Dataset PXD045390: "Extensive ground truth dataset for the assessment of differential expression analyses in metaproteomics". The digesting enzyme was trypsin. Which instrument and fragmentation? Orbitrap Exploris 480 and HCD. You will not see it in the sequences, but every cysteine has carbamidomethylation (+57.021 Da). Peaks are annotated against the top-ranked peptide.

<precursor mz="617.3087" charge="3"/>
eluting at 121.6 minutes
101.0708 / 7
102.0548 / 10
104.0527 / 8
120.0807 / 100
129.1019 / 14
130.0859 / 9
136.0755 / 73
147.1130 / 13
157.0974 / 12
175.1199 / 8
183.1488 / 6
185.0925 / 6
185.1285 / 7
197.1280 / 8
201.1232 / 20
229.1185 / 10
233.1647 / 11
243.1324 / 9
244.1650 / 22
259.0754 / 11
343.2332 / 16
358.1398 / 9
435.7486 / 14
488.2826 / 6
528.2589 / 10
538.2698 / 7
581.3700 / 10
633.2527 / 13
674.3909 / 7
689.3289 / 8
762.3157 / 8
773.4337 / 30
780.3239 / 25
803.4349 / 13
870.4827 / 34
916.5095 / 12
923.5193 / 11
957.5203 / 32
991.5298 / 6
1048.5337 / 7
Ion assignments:
| m/z | ion |
|---|---|
| 147.1130 | y_1 +K |
| 343.2332 | y_3 +PV |
| 773.4337 | y_6 +PWF |
| 870.4827 | y_7 +P |
| 435.7486 | y_7^2 |
| 957.5203 | y_8 +S |
| 633.2527 | b_5 |
| 780.3239 | b_6 +F |
| 129.1019 | y_1-18 |
| 130.0859 | y_1-17 |
| 259.0754 | b_2-18 |
| 358.1398 | b_3-18 |
| 762.3157 | b_6-18 |
| 102.0548 | a_1 |
| 157.0974 | int SP-28 |
| 185.0925 | int SP |
| 197.1280 | int PV |
| 201.1232 | int IS |
| 229.1185 | int VE |
| 528.2589 | int PPWF |
| 101.0708 | imm Q |
| 104.0527 | imm M |
| 120.0807 | imm F |
Shortlist:
1. EM(ox)VEQFISPPWFPVK | 99%
Molecular formula: C89H128N18O23S; Mass error: -4.2 ppm; Backbone bonds with an ion: 7 of 14; Neutral mass: 1848.904 Da